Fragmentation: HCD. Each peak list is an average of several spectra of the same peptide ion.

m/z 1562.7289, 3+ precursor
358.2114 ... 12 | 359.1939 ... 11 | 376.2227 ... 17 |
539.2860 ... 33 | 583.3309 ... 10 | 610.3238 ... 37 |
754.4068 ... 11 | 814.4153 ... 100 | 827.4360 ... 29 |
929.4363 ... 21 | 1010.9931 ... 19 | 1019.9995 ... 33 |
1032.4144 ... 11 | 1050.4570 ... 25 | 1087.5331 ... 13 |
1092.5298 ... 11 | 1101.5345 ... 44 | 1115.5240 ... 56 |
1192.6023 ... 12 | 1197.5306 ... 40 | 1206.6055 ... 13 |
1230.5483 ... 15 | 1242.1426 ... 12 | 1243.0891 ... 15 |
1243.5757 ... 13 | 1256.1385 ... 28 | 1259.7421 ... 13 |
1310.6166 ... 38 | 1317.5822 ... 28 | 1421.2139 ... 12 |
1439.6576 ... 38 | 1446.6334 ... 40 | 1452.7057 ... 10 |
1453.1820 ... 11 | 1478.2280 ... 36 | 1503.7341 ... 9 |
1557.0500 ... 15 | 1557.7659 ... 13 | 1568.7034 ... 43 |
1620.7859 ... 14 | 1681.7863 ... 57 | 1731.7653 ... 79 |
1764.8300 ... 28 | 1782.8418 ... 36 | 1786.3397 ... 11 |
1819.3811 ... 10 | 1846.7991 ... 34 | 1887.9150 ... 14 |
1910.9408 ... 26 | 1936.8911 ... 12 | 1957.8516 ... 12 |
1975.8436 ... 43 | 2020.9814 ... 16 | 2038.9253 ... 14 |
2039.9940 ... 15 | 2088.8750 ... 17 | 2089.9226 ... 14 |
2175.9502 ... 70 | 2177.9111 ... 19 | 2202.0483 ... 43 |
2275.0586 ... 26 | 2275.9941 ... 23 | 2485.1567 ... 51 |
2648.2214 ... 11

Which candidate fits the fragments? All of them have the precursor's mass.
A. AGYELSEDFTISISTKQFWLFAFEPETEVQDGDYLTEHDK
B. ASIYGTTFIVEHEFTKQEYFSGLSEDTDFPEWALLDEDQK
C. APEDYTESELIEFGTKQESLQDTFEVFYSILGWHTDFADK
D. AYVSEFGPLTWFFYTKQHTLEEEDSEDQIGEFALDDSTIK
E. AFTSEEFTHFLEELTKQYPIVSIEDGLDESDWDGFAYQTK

It's E: AFTSEEFTHFLEELTKQYPIVSIEDGLDESDWDGFAYQTK. Count the b and y ions that match: 0 for A, 0 for B, 0 for C, 1 for D and 35 for E.

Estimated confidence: high, 99%
Fragment ions: 358.2114: y3-H2O; 359.1939: y3-NH3; 376.2227: y3; 539.2860: y4; 610.3238: y5; 814.4153: y7; 929.4363: y8; 1010.9931: b17-H2O^2; 1019.9995: b17^2; 1050.4570: b9; 1092.5298: b18-H2O^2; 1101.5345: b18^2; 1115.5240: y9; 1197.5306: b10; 1206.6055: b20^2; 1230.5483: y10; 1243.0891: y22^2; 1243.5757: y22^2 M+1; 1256.1385: b21^2; 1310.6166: b11; 1317.5822: y11; 1439.6576: b12; 1446.6334: y12; 1452.7057: y25^2; 1478.2280: b25^2; 1557.0500: precursor-NH3^3; 1568.7034: b13; 1620.7859: b28^2; 1681.7863: b14; 1731.7653: y15; 1764.8300: b15-H2O; 1782.8418: b15; 1786.3397: b31^2; 1846.7991: y16; 1910.9408: b16; 1936.8911: b33^2; 1957.8516: y17-H2O; 1975.8436: y17; 2020.9814: b17-H2O; 2175.9502: y19; 2202.0483: b18; 2275.0586: y20; 2485.1567: y22; 2648.2214: y23